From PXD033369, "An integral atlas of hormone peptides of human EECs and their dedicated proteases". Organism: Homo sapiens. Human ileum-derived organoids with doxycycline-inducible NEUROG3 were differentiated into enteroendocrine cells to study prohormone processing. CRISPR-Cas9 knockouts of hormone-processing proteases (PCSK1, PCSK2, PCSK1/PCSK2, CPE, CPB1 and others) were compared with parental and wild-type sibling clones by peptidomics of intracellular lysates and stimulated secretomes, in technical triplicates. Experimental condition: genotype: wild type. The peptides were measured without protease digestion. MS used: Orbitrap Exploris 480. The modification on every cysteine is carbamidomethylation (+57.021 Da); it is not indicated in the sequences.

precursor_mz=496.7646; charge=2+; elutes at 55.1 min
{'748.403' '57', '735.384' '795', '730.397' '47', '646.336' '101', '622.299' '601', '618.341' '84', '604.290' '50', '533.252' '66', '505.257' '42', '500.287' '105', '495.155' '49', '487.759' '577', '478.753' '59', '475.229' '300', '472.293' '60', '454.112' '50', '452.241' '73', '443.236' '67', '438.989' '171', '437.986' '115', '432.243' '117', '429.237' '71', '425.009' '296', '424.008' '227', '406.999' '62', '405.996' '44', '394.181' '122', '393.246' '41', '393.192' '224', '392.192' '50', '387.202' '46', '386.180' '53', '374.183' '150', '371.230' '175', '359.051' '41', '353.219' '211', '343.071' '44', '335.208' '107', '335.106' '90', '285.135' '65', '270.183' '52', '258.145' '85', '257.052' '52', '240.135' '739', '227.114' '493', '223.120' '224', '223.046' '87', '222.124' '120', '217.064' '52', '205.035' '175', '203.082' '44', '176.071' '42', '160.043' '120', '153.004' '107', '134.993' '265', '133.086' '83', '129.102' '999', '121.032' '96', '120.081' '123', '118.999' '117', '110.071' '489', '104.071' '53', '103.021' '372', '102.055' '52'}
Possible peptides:
1. EKLFTFHA (confidence 99%)
Modifications: none; Elemental formula: C48H69N11O12; Backbone bonds with an ion: 7 of 7; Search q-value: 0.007; From protein: Albumin (ALB, P02769); Protein positions: 527-534; Protein's organism: Bos taurus; Neutral mass: 991.515 Da
Peak annotations: y2 227.114 | y3 374.183 | y4 475.229 | y5 622.299 | y6 735.384 | y7^2 432.243 | b2 258.145 | b3 371.230 | b7^2 452.241 | y5-18 604.290 | b2-18 240.135 | b3-18 353.219 | b4-18 500.287 | b6-18 748.403 | b7-18^2 443.236 | a1 102.055 | parent-18^2 487.759 | int. FH 285.135 | int. TFH 386.180 | int. FTFH 533.252 | immonium H 110.071 | immonium F 120.081